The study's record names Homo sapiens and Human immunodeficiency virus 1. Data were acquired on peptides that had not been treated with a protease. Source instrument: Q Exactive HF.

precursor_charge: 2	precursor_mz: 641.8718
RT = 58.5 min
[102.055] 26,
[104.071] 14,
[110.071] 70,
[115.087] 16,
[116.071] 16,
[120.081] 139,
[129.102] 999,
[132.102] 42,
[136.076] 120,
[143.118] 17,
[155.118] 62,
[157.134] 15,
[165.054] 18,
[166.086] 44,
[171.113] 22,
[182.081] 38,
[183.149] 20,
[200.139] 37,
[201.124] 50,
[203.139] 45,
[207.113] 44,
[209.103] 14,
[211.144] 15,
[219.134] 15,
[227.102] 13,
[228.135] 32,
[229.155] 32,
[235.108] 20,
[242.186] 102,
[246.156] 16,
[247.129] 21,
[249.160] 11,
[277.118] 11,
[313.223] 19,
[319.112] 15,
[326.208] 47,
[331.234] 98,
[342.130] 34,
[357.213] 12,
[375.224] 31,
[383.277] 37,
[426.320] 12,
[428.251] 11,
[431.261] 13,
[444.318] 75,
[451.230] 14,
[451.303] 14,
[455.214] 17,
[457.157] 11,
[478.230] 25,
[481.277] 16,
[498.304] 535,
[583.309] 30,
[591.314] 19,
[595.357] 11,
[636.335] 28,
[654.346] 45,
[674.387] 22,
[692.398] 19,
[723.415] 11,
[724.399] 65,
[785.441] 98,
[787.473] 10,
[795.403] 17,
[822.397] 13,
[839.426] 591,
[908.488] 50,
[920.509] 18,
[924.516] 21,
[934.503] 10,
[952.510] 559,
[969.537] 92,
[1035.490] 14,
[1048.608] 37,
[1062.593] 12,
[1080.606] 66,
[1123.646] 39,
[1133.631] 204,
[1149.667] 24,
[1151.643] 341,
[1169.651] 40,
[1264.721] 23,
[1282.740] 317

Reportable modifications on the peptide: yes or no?
No modification to report.

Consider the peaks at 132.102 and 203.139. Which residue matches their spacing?
A difference of 71.037 is observed; it matches alanine (A), residue mass 71.037.

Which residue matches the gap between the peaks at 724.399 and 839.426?
A gap of 115.027 fits aspartate (D), residue mass 115.027.

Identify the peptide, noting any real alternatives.
RIIDPEDLKAL
Confidence: 0.99

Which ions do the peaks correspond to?
- 102.055: E immonium
- 132.102: y1
- 200.139: int(KA)
- 203.139: y2
- 227.102: int(PE)
- 242.186: int(LK)
- 313.223: y3-H2O
- 331.234: y3
- 342.130: int(DPE)
- 357.213: int(DLK)
- 383.277: b3
- 428.251: int(DLKA)
- 444.318: y4
- 455.214: int(IDPE)
- 457.157: int(DPED)
- 481.277: b4-NH3
- 498.304: b4
- 583.309: int(PEDLK)
- 595.357: b5
- 654.346: int(PEDLKA)
- 724.399: b6
- 785.441: y7
- 822.397: b7-NH3
- 839.426: b7
- 924.516: a8
- 934.503: b8-H2O
- 952.510: b8
- 1062.593: b9-H2O
- 1080.606: b9
- 1123.646: a10
- 1133.631: b10-H2O
- 1151.643: b10
- 1282.740: precursor
Further peaks fit a co-eluting peptide: YAKDIGFIKLD (2+), giving b2 235.108, y2 247.129, y3 375.224, b4 478.230, b5 591.314, y6 692.398, b7 795.403, b8 908.488, y8 920.509, y9 1048.608, b10 1149.667